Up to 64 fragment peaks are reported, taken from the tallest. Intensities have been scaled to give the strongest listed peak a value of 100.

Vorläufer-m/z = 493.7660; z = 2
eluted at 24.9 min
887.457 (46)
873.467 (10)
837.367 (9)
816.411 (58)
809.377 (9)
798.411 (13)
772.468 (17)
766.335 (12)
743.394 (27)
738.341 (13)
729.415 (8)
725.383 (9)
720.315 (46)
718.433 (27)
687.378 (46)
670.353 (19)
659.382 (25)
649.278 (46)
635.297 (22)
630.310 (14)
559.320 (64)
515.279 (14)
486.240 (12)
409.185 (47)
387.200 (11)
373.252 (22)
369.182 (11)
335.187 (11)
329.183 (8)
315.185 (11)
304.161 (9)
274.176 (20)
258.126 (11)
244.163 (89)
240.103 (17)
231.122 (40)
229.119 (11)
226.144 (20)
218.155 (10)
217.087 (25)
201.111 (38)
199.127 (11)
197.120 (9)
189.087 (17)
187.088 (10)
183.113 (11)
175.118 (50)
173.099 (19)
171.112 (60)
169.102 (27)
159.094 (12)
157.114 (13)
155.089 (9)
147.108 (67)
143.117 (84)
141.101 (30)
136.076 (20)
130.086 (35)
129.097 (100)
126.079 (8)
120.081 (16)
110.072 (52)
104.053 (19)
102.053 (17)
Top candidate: VAEQGEVVR
Match confidence: high
Runners-up: none close
Modified residues: none; Formula: C41H71N13O15; Share of listed intensity explained: 29%; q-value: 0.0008; Neutral mass: 985.517 Da; Order not shown by the fragments: G5-E6
Fragment matches: 143.117 a2+; 559.320 y5+; 171.112 b2+; 816.411 y7+; 175.118 y1+; 687.378 y6+; 887.457 y8+; 373.252 y3+; 670.353 y6-NH3+; 102.053 immonium E; 798.411 y7-H2O+; 335.187 y6-H2O++

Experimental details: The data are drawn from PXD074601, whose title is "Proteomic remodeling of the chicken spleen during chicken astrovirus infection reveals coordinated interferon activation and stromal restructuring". Biological source: Gallus gallus. Sample conditions: strain: specific-pathogen-free White Leghorn; material: spleen; time: 4 days post-infection. Proteolysis was carried out with trypsin. Run on Q Exactive.